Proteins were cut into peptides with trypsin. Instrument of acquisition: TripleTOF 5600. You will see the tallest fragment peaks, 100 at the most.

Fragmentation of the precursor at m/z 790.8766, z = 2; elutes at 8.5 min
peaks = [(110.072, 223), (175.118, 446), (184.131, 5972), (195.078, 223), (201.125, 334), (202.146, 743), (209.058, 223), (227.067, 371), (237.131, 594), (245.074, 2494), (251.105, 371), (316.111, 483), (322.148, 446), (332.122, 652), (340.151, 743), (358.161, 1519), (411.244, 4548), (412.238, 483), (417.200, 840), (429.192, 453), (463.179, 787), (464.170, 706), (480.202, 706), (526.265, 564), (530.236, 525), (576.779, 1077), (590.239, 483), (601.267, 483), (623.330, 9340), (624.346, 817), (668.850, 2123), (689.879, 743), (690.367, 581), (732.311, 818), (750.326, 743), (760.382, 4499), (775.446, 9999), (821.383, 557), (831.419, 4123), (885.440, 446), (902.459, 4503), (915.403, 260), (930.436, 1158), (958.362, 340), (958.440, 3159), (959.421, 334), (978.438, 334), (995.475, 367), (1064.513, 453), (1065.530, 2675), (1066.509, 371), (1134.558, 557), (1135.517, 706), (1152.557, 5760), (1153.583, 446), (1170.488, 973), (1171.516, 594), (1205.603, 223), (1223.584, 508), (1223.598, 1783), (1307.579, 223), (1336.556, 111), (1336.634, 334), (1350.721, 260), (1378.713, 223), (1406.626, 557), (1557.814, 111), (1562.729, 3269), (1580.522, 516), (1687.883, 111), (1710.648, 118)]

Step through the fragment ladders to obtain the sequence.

A neutral mass of 1579.739 Da follows from the precursor at m/z 790.8766 with charge 2+.

From a start of water plus a proton (19.018), the y ions read from the C-terminal end:
y1 175.118: +156.100 = R
y3 411.244: +236.126 = a mass that would fit H + V
y4 526.265: +115.021 = D
y5 623.330: +97.065 = P
y6 760.382: +137.052 = H
y7 831.419: +71.037 = A
y8 902.459: +71.040 = A
y9 1065.530: +163.071 = Y
y10 1152.557: +87.027 = S
y11 1223.598: +71.041 = A
Step from the last y ion to MH+: 357.15 = residues left unassigned

The b ions, taken from the N-terminus, build up from a proton (1.007):
b2 245.074: +244.067 = a mass that would fit D + E
b3 358.161: +113.087 = L/I
b4 429.192: +71.031 = A
b(n) 750.326: +321.134 = residues left unassigned
b(n) 821.383: +71.057 = A
b(n) 958.440: +137.057 = H
b(n) 1307.579: +349.139 = a mass that would fit W + Y
The last b ion falls 255.16 short of MH+ minus water, which corresponds to a mass that would fit R + V

Between the cleavages of b 1307.579 and y 411.244, by the precursor mass: 137.07 = H
Between the cleavages of b 1307.579 and y 175.118, by the precursor mass: 99.06 = V

These singly charged ions give only part of the sequence: [gap 244.067]LASYAAHPDHVR. Mass does not tell L from I, so L stands for either.

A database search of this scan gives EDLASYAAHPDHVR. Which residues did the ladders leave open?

The gap of 244.067 is ED, calculated 244.070.
Total: 1579.738 Da calculated, 1579.739 Da from the precursor.

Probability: 0.99
Annotated peaks: 175.12 [y1] | 411.24 [y3] | 526.27 [y4] | 623.33 [y5] | 760.38 [y6] | 831.42 [y7] | 902.46 [y8] | 1065.53 [y9] | 1152.56 [y10] | 576.78 [y10^2] | 1223.60 [y11] | 1336.63 [y12] | 668.85 [y12^2] | 245.07 [b2] | 358.16 [b3] | 429.19 [b4] | 750.33 [b7] | 821.38 [b8] | 958.44 [b9] | 1170.49 [b11] | 1307.58 [b12] | 1406.63 [b13] | 885.44 [y8-NH3] | 1134.56 [y10-H2O] | 1135.52 [y10-NH3] | 1205.60 [y11-H2O] | 227.07 [b2-H2O] | 340.15 [b3-H2O] | 732.31 [b7-H2O] | 930.44 [a9] | 237.13 [int HV] | 251.11 [int SY] | 110.07 [imm. H]